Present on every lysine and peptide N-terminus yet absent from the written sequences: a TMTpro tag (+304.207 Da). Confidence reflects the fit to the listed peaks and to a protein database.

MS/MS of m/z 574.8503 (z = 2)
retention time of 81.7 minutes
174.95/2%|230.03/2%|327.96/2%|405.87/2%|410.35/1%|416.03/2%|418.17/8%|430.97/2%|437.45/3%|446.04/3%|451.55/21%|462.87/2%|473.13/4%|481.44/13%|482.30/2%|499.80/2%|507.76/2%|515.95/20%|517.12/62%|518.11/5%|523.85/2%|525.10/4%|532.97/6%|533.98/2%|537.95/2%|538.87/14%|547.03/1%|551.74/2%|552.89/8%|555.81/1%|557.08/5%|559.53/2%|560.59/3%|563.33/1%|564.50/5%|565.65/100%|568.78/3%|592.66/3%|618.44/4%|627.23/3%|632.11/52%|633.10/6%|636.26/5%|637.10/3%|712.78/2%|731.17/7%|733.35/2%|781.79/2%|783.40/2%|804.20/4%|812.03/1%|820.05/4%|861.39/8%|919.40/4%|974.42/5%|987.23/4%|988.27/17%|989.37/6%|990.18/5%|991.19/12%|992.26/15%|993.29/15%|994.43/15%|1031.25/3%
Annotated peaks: 174.95 is y1 +R | 731.17 is y7 | 418.17 is b1 +L | 804.20 is b5 | 861.39 is b6 +G | 974.42 is b7 +I | 517.12 is y5 or b2 | 632.11 is y6 or b3 | 565.65 is p-H2O(2+)
Peptide call: LVDTAGIR (0.99)
Modified residues: only the fixed ones | Theoretical neutral mass: 1147.6886 Da | Precursor mass error: -2.2 ppm | Backbone bonds with an ion: 4 of 7 | Stretches of unproven order: V2-A5

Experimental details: organism=Bacillus phage SPO1. Proteins were cut into peptides with trypsin. Data were collected with CID fragmentation on Orbitrap Eclipse. MS2 resolution: low (0.5 m/z tolerance).